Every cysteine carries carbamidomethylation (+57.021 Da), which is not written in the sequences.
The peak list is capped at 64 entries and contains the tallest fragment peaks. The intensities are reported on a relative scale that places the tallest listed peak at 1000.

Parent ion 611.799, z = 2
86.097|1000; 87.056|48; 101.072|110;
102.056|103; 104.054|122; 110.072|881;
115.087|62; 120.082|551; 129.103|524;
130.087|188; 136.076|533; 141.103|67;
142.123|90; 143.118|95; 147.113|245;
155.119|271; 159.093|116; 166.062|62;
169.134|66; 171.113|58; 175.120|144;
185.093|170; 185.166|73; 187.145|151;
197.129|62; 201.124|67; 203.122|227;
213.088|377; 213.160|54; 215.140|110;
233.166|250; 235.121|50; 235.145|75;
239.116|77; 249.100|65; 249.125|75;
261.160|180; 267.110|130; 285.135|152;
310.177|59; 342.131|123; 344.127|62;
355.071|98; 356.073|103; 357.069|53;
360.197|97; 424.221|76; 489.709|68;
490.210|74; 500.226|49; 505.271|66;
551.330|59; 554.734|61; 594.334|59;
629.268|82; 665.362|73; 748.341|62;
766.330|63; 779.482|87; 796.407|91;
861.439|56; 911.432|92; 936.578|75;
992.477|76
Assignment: VMDYKEYFK [0.90]
Mods: none | Elemental formula: C58H83N11O16S | Monoisotopic mass: 1221.5740 Da | Intensity explained: 30% | Backbone bonds with an ion: 3 of 8 | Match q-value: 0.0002 | Neutral mass: 1221.583 Da | Order not shown by the fragments: V1-M2, D3-E6, Y7-F8
Peak annotations: [(147.113, "y_1 +K"), (992.477, "y_7"), (766.330, "b_6"), (129.103, "y_1-H2O"), (130.087, "y_1-NH3"), (285.135, "y_4-NH3 2+"), (748.341, "b_6-H2O"), (203.122, "a_2"), (102.056, "immonium E"), (104.054, "immonium M"), (120.082, "immonium F"), (136.076, "immonium Y")]
Looks chimeric with: LTPDMAGINYK (2+, m/z 611.81): b_2 215.140, y_2 310.177, y_3 424.221, y_6 665.362, y_7 796.407, y_8 911.432

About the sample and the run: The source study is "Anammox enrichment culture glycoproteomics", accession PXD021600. Species in the dataset: Candidatus Kuenenia stuttgartensis and Candidatus Brocadia sapporoensis. Sample details: material: enrichment culture biomass. Enzyme used for proteolysis: trypsin. Which instrument and fragmentation? Q Exactive and HCD.